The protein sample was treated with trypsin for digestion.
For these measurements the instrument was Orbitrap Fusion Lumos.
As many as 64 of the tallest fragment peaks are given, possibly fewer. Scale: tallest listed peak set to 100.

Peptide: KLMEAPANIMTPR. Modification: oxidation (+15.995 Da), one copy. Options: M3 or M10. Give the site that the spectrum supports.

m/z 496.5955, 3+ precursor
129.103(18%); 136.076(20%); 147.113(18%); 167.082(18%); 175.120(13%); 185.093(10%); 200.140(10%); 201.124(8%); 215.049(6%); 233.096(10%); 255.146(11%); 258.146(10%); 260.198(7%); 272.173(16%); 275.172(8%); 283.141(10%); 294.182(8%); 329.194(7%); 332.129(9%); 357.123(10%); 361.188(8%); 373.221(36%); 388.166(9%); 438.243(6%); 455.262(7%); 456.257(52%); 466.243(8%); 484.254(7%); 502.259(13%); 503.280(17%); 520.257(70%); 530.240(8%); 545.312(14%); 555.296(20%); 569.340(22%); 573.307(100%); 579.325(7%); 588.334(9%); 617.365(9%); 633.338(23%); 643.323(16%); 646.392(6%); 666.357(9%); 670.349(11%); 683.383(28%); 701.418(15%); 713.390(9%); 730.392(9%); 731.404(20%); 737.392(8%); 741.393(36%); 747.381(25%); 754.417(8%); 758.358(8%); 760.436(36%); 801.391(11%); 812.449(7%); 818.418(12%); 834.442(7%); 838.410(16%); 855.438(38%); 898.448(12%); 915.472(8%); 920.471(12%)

The evidence from y4 at 520.257, b5 at 573.307 and b8 at 855.438 fits M10 and not M3. The modification is assigned to M10: KLMEAPANIM[+15.9949]TPR.

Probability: 99%
Assigned peaks: 175.120 [y1]; 255.146 [y2-NH3]; 272.173 [y2]; 283.141 [internal PAN]; 332.129 [internal MEA]; 373.221 [b3]; 456.257 [y4-CH4SO]; 484.254 [b4-H2O]; 520.257 [y4]; 545.312 [a5]; 555.296 [b5-H2O]; 569.340 [y5-CH4SO]; 573.307 [b5]; 633.338 [y5]; 670.349 [b6]; 683.383 [y6-CH4SO]; 741.393 [b7]; 747.381 [y6]; 754.417 [y7-CH4SO]; 801.391 [y7-NH3]; 818.418 [y7]; 838.410 [b8-NH3]; 855.438 [b8]; 898.448 [y8-NH3]; 915.472 [y8]